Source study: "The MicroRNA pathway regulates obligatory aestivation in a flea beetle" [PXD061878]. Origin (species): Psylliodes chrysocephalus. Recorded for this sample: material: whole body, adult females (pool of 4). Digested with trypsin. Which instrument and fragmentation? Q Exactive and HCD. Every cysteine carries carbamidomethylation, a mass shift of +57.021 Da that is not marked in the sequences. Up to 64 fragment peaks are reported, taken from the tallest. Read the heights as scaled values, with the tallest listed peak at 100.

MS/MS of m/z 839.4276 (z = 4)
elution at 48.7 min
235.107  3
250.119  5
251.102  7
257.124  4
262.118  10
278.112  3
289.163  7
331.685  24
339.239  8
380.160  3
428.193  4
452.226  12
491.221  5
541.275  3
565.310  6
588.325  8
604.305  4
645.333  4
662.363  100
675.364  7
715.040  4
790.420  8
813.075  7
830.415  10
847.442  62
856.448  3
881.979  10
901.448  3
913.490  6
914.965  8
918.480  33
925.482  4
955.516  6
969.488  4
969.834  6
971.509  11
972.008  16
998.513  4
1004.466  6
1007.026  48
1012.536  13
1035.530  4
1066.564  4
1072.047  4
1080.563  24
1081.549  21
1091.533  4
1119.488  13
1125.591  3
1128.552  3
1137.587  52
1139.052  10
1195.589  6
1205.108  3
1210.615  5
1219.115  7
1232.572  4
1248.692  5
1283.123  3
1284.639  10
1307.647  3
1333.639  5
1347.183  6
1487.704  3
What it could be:
  YSPTPIKPGAYSPRPSEIAFNYAGQPIYNR (99%)
Chemical formula: C155H228N40O44; Theoretical neutral mass: 3353.6833 Da; Error: -0.6 ppm; Intensity explained: 79%; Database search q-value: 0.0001; From protein: Myofilin (PSYICH_LOCUS15409, A0A9P0D7X3); Location: 206-235; Observed mass: 3353.681 Da
Fragment assignments: {"internal AY": 235.107, "internal NY-CO": 250.119, "b(2)": 251.102, "internal AGQ": 257.124, "internal FN": 262.118, "internal NY": 278.112, "y(2)": 289.163, "y(5)(2+)": 331.685, "internal PIK": 339.239, "y(3)": 452.226, "y(9)(2+)": 541.275, "y(4)": 565.310, "y(5)-NH3": 645.333, "y(5)": 662.363, "y(6)": 790.420, "b(22)(3+)": 813.075, "y(7)-NH3": 830.415, "y(7)": 847.442, "y(8)-NH3": 901.448, "b(17)(2+)": 914.965, "y(8)": 918.480, "b(18)(2+)": 971.509, "b(18)(2+) 13C": 972.008, "y(17)(2+)": 998.513, "b(19)(2+)": 1007.026, "b(10)": 1012.536, "y(28)(3+)": 1035.530, "b(20)-NH3(2+)": 1072.047, "b(20)(2+)": 1080.563, "y(9)": 1081.549, "b(21)(2+)": 1137.587, "y(10)": 1195.589, "b(22)-NH3(2+)": 1210.615, "b(22)(2+)": 1219.115, "y(23)(2+)": 1284.639, "b(25)(2+)": 1347.183}